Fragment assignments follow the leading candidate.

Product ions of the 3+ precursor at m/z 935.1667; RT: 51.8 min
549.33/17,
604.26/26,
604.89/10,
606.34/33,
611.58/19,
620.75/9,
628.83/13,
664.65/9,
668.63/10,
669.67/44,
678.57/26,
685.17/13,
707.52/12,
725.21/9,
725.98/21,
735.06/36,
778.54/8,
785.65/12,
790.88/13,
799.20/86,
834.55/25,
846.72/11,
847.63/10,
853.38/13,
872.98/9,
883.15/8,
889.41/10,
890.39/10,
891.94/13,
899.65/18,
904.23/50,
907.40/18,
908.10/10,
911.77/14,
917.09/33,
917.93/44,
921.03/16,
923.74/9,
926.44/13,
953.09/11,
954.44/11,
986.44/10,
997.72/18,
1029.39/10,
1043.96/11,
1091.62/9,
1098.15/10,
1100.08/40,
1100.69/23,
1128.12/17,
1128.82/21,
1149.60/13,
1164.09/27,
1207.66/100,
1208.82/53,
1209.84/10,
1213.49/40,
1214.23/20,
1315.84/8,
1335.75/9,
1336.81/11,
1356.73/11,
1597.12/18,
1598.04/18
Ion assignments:
ion	m/z
y5	549.33
y6	606.34
y8	834.55
y9	997.72
y11	1207.66
y12	1335.75
y12^2	668.63
y13^2	725.21
y17^2	917.93
b12^2	678.57
b13^2	735.06
b14	1597.12
b14^2	799.20
b16^2	904.23
b19^2	1100.08
b20^2	1128.12
b21^2	1164.09
b22^2	1213.49
b12-H2O^2	669.67
y11 isotope	1208.82
b14 isotope	1598.04
Sequence: LVEM[Oxidation]VRPQLSSVIQPLYDIGAVGM[Oxidation]R (confident, 99%)
Modified residues: oxidation on M4 and oxidation on M24
Molecular formula: C123H207N33O37S2
Mass error: +0.4 ppm
Share of listed intensity explained: 56%
Backbone bonds with an ion: 10 of 24
From protein: Catabolite control protein A (ccpA, P67655)
Position in protein: 276-300
Organism: Staphylococcus aureus

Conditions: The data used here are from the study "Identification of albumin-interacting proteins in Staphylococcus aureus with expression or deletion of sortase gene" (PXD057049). Source species: Staphylococcus aureus. Recorded for this sample: genotype: srtA deletion; treatment: albumin bait; extract: albumin pull-down. Digestion protease: trypsin. Instrument used: LTQ Orbitrap Elite. Fragmentation used: CID. MS2 resolution: low (0.5 m/z tolerance).